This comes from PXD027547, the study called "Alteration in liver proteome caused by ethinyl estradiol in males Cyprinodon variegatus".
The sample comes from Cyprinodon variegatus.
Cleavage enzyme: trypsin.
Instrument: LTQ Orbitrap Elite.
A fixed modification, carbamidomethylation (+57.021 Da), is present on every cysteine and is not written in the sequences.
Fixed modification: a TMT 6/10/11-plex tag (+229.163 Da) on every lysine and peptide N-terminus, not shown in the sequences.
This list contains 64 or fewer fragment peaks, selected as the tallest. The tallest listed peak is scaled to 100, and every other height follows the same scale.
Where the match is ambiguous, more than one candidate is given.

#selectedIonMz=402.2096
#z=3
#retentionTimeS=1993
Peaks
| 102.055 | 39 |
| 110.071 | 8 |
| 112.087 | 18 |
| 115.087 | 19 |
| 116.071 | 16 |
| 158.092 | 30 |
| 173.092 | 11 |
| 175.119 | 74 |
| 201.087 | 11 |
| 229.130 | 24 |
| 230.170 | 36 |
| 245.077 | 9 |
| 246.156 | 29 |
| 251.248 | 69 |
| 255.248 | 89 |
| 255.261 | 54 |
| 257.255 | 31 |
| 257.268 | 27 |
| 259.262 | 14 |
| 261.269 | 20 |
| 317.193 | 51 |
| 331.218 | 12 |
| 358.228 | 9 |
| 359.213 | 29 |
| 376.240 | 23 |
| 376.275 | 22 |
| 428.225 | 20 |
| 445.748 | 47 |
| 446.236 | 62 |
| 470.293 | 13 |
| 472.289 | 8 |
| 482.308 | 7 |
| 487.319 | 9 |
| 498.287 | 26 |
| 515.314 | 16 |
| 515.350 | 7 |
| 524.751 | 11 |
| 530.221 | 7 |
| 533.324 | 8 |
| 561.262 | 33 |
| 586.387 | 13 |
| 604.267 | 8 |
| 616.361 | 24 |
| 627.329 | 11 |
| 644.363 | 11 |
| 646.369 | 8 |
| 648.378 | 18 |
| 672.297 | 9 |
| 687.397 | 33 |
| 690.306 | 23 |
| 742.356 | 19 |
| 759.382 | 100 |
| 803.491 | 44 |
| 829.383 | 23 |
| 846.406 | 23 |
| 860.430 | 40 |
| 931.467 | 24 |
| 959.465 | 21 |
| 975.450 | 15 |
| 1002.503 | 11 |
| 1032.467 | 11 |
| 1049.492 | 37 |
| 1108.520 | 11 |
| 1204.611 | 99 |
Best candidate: EREDEAAR
P(correct): 99%
Elemental formula: C45[13C]4H82N15[15N]O19
Theoretical neutral mass: 1203.6047 Da
Error: +1.9 ppm
Bond coverage: 7 of 7
Protein match: phosphoenolpyruvate carboxykinase (GTP) (A0A3Q2FEZ2)
Protein positions: 557-564
Measured neutral mass: 1203.607 Da
Order not shown by the fragments: none
Explained peaks:
ion	m/z
b4	759.382
precursor	1204.611
y1	175.119
y4	446.236
y3	317.193
imm. E	102.055
cleaved tag	230.170
y5	561.262
y1-NH3	158.092
y2	246.156
b1	359.213
b2-NH3	498.287
a6	931.467
a3	616.361
y2-NH3	229.130
y7	846.406
y7-NH3	829.383
y6	690.306
b6	959.465
y4-H2O	428.225
b4-NH3	742.356
imm. R-NH3	112.087
b2	515.314
a1	331.218
b3	644.363
int. EA-CO	173.092
b3-NH3	627.329
int. EA	201.087
a2	487.319
int. ED	245.077
y6-H2O	672.297
int. REDE	530.221